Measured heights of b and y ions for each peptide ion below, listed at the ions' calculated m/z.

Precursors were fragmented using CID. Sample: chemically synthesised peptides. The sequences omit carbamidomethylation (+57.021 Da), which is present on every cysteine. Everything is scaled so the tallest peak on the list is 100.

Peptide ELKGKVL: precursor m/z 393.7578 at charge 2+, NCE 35
328.211; 40 (b_6(2+))
329.237; 100 (y_6(2+))
416.287; 20 (y_4)
655.414; 40 (b_6)

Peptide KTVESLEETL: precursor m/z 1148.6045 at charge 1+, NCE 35
458.261; 6 (b_4)
545.293; 4 (b_5)
604.319; 2 (y_5)
658.377; 20 (b_6)
691.351; 1 (y_6)
787.420; 41 (b_7)
820.393; 2 (y_7)
916.462; 79 (b_8)
919.462; 2 (y_8)
1017.510; 100 (b_9)
1020.510; 2 (y_9)

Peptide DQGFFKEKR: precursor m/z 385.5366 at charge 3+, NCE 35
175.119; 1 (y_1)
244.093; 8 (b_2)
303.214; 2 (y_2)
354.214; 7 (y_5(2+))
427.748; 3 (y_6(2+))
432.257; 1 (y_3)
456.259; 100 (y_7(2+))
520.288; 1 (y_8(2+))